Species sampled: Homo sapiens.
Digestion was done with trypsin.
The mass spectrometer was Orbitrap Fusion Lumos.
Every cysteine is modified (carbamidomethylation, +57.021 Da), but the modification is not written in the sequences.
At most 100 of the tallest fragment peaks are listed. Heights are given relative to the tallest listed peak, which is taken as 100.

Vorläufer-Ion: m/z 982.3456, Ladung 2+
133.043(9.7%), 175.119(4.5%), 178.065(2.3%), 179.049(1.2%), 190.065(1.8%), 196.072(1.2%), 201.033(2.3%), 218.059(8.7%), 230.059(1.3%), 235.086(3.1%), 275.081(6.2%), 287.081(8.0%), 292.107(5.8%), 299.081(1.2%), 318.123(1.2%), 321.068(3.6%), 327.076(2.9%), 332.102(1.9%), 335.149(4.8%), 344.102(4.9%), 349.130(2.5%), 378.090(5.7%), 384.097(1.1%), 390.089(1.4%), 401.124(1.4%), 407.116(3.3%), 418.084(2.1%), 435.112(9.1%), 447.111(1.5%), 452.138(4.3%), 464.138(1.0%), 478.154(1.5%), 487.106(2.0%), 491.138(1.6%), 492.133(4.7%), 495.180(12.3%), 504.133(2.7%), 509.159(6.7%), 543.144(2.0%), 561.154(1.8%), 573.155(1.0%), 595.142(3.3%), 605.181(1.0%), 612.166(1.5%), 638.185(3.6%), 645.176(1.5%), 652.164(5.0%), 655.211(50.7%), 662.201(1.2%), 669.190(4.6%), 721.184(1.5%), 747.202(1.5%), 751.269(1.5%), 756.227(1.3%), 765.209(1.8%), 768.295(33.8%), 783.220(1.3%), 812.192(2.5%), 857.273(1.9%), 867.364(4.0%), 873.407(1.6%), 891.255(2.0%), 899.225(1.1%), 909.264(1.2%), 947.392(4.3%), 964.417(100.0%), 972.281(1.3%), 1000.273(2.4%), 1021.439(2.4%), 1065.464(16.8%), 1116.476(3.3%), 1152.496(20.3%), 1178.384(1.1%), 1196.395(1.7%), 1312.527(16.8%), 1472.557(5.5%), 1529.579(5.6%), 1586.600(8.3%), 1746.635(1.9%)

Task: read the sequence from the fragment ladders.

At charge 2+, a precursor m/z of 982.3456 gives a neutral mass of 1962.677 Da.

Reading the y ions from the C-terminus, with water plus a proton (19.018) as the start:
y1 175.119: +156.101 = R
y2 335.149: +160.030 = C(+57.02)
y3 495.180: +160.031 = C(+57.02)
y4 655.211: +160.031 = C(+57.02)
y5 768.295: +113.084 = L/I
y6 867.364: +99.069 = V
y7 964.417: +97.053 = P
y8 1065.464: +101.047 = T
y9 1152.496: +87.032 = S
y10 1312.527: +160.031 = C(+57.02)
y11 1472.557: +160.030 = C(+57.02)
y12 1529.579: +57.022 = G
y13 1586.600: +57.021 = G
y14 1746.635: +160.035 = C(+57.02)
From the end of the y ladder to the whole peptide (MH+): 217.05 = a gap that fits C(+57.02) + G (order open)

b series from the N-terminal end, starting value H+ (1.007):
b2 218.059: +217.052 = a gap that fits C(+57.02) + G (order open)
b3 378.090: +160.031 = C(+57.02)
b4 435.112: +57.022 = G
b5 492.133: +57.021 = G
b6 652.164: +160.031 = C(+57.02)
b7 812.192: +160.028 = C(+57.02)
b8 899.225: +87.033 = S
b9 1000.273: +101.048 = T
b11 1196.395: +196.122 = a gap that fits P + V (order open)

These steps get as far as <217.052>CGGCCSTPVLCCCR, leaving the gaps open. Read L as L or I.

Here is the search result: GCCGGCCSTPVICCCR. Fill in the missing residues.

217.052: GC[Carbamidomethyl], 217.052 by calculation
Calculated mass 1962.676 Da; observed 1962.677 Da.

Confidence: 0.99
Assignments: Imm-C(cam) (133.043) | y1 (175.119) | a2 (190.065) | b2 (218.059) | int CGG (275.081) | y2-17 (318.123) | int CC (321.068) | y2 (335.149) | b3 (378.090) | a4 (407.116) | b4 (435.112) | a5 (464.138) | y3-17 (478.154) | b5 (492.133) | y3 (495.180) | y4-17 (638.185) | b6 (652.164) | y4 (655.211) | y5-17 (751.269) | y5 (768.295) | b7 (812.192) | y6 (867.364) | b8 (899.225) | y7-17 (947.392) | y7 (964.417) | a9 (972.281) | b9 (1000.273) | y8 (1065.464) | y9 (1152.496) | b11-18 (1178.384) | b11 (1196.395) | y10 (1312.527) | y11 (1472.557) | y12 (1529.579) | y13 (1586.600) | y14 (1746.635)